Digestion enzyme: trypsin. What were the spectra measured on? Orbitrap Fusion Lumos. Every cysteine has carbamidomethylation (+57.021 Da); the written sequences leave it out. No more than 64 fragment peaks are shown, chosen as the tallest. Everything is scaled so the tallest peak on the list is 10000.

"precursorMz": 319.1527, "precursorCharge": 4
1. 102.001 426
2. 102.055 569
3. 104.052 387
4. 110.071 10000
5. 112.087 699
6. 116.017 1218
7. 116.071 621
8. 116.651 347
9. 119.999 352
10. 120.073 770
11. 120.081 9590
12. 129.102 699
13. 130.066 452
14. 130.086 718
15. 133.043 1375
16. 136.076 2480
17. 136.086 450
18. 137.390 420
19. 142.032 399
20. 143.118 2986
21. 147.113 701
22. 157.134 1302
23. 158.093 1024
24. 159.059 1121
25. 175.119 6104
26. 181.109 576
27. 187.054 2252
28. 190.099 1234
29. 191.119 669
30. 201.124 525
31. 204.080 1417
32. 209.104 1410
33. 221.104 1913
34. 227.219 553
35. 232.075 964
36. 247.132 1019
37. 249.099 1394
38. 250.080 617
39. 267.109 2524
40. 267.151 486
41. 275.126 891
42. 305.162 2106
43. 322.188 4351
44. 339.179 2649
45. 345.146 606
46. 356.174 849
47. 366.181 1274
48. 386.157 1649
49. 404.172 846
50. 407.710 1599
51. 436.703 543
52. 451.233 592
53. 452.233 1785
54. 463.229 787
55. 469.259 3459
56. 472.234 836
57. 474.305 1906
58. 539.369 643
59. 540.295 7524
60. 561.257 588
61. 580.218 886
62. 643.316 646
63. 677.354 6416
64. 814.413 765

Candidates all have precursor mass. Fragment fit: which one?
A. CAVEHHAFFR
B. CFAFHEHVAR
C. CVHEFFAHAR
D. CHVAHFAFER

The answer is A. Matched b and y ion counts: 10 for A, 1 for B, 1 for C and 3 for D.

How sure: 99%
Fragment annotation:
imm(H)	110.071
imm(F)	120.081
y4+	540.295
y5+	677.354
y1+	175.119
y2+	322.188
y3+	469.259
y5++	339.179
int(EH)	267.109
y2-NH3+	305.162
y3-NH3+	452.233
int(EHH-H2O)	386.157
y6++	407.710
a2+	204.080
int(HA)	209.104
int(EH-H2O)	249.099
a1+	133.043
int(VEH)	366.181
y1-NH3+	158.093
int(HH-CO)	247.132
b2+	232.075
int(HH)	275.126
int(HAF)	356.174
int(EHH)	404.172
y7++	472.234
y7-H2O++	463.229
y6+	814.413
imm(R-NH3)	112.087
int(HA-CO)	181.109
imm(E)	102.055